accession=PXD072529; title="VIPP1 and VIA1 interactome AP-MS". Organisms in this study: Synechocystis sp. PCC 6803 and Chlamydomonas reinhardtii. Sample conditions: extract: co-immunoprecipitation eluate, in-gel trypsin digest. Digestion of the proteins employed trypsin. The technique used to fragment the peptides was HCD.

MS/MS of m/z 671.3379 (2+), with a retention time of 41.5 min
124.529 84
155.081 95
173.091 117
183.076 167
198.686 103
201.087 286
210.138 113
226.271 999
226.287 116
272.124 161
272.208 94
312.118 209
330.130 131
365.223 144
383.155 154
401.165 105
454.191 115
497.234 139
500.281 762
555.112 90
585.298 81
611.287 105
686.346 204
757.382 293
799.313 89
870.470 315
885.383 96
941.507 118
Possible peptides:
  EAEAALAADPAANK (confidence 0.99)
PTMs: none; Elemental formula: C56H92N16O22; Precursor error: +3.0 ppm; Explained intensity: 59%; Protein's organism: Chlamydomonas reinhardtii; Observed mass: 1340.661 Da
Peak identities: 500.281 (y5), 686.346 (y7), 757.382 (y8), 870.470 (y9), 941.507 (y10), 201.087 (b2), 330.130 (b3), 401.165 (b4), 585.298 (b6), 183.076 (b2-H2O), 312.118 (b3-H2O), 383.155 (b4-H2O), 454.191 (b5-H2O), 173.091 (a2), 272.124 (int AEA)